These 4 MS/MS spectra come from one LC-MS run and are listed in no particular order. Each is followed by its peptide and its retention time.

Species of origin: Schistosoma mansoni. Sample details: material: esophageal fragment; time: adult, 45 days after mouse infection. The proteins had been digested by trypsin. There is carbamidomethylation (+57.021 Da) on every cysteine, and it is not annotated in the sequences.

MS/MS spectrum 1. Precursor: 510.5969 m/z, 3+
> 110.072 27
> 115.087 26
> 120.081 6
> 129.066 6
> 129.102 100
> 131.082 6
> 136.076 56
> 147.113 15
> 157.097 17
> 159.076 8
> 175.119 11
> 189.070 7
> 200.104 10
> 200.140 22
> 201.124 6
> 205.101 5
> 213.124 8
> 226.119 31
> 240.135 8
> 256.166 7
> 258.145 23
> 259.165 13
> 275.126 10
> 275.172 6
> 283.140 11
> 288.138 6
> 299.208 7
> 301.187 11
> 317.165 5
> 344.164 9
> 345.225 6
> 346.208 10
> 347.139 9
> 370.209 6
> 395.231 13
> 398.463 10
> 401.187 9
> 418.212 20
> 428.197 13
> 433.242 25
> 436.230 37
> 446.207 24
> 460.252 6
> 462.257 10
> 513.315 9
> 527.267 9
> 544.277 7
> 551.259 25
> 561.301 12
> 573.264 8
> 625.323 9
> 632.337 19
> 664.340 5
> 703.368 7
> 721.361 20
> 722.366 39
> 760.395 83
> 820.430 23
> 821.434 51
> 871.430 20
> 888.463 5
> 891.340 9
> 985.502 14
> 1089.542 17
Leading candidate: TGMGVVPQGAAQSAQK (99%)
Assigned peaks: 129.102 (y1-H2O); 760.395 (y8); 433.242 (y4); 446.207 (b5); 258.145 (y2-NH3); 871.430 (y9-NH3); 418.212 (a5); 632.337 (y6); 147.113 (y1); 985.502 (y10); 428.197 (b5-H2O); 561.301 (y5); 283.140 (internal-PQG); 200.104 (internal-GAA); 346.208 (y3); 527.267 (b6-H2O); 347.139 (b4); 159.076 (b2); 256.166 (internal-GVV); 544.277 (y5-NH3); 703.368 (y7); 275.172 (y2); 288.138 (internal-MGV); 131.082 (a2); 888.463 (y9)
Recorded at 31.8 min

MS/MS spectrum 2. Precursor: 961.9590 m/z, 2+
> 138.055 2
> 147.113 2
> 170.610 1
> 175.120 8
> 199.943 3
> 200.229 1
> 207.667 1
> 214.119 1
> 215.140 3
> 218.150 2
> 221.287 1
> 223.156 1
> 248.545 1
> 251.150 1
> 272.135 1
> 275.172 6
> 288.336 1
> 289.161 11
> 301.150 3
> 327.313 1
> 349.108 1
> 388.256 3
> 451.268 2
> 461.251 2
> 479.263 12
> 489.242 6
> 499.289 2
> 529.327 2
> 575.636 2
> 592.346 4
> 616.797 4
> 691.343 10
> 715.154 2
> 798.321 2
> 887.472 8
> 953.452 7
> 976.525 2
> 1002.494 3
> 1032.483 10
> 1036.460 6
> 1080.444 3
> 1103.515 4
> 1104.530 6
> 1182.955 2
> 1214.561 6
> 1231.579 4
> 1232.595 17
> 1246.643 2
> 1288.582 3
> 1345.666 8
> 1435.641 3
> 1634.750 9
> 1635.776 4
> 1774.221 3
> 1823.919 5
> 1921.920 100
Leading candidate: VNSFKDTEDELRAENR (90%)
Assigned peaks: 1232.595 (y10); 289.161 (y2); 691.343 (b6); 175.120 (y1); 887.472 (y7); 953.452 (prec-NH3 2+); 1036.460 (b9); 489.242 (y4); 616.797 (y10 2+); 1002.494 (y8); 301.150 (b3); 272.135 (y2-NH3); 214.119 (b2)
Recorded at 33.8 min

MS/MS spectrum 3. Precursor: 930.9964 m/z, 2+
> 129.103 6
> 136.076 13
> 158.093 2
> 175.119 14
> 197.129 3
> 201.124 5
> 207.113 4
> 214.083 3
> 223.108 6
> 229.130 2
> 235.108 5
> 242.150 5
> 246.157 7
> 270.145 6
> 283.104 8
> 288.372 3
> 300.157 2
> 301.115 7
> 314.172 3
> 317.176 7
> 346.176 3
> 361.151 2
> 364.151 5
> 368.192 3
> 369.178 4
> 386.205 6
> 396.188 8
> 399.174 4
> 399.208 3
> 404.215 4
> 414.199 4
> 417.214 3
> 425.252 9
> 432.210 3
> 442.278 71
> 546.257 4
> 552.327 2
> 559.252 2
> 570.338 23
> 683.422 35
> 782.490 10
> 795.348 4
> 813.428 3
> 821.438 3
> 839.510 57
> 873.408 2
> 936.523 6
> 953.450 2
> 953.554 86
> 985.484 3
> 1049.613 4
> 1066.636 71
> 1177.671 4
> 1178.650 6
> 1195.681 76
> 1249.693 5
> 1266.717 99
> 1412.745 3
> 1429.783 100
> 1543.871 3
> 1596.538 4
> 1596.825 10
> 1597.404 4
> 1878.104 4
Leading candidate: GSSSLYAELNGVLQPVAR (99%)
Assigned peaks: 1429.783 (y13); 1266.717 (y12); 953.554 (y9); 1195.681 (y11); 442.278 (y4); 1066.636 (y10); 839.510 (y8); 683.422 (y6); 570.338 (y5); 175.119 (y1); 136.076 (imm Y); 782.490 (y7); 425.252 (y4-NH3); 246.157 (y2); 301.115 (b4-H2O); 1178.650 (y11-NH3); 936.523 (y9-NH3); 364.151 (internal-YAE); 242.150 (internal-LQ); 235.108 (internal-YA); 1249.693 (y12-NH3); 201.124 (internal-SL); 795.348 (b8); 414.199 (b5-H2O); 207.113 (internal-YA-CO); 1049.613 (y10-NH3); 404.215 (a5); 1177.671 (y11-H2O); 432.210 (b5); 1412.745 (y13-NH3); 314.172 (internal-AEL); 214.083 (b3-H2O); 197.129 (internal-PV); 158.093 (y1-NH3); 229.130 (y2-NH3)
Recorded at 66.1 min

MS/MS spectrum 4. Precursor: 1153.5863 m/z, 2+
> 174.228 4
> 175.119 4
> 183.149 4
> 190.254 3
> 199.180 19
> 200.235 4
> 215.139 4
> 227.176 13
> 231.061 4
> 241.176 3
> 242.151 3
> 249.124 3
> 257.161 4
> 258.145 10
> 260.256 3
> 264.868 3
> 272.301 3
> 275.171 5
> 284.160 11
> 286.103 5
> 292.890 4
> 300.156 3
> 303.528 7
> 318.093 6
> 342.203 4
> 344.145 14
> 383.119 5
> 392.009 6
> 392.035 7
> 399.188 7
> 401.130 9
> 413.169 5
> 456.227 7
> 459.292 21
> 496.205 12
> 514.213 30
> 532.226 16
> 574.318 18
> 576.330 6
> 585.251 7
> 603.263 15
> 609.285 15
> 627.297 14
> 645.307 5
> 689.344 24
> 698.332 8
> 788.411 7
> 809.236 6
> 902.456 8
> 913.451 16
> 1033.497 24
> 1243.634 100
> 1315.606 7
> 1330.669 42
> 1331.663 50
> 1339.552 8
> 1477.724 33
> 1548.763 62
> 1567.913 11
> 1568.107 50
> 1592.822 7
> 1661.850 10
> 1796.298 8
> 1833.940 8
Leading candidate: ILDDSTLAFSPIMNVDDALQK (99%)
Assigned peaks: 1243.634 (y11); 1548.763 (y14); 1331.663 (y12 iso1); 1330.669 (y12); 1477.724 (y13); 1033.497 (y9); 689.344 (y6); 459.292 (y4); 199.180 (a2); 574.318 (y5); 344.145 (internal-LDD); 627.297 (b6-H2O); 227.176 (b2); 1661.850 (y15); 258.145 (y2-NH3); 902.456 (y8); 788.411 (y7); 456.227 (internal-PIMN); 318.093 (internal-DDS); 275.171 (y2); 645.307 (b6); 342.203 (b3); 231.061 (internal-DD); 215.139 (internal-TL); 257.161 (y2-H2O); 242.151 (internal-LQ); 300.156 (internal-DAL)
Recorded at 76.7 min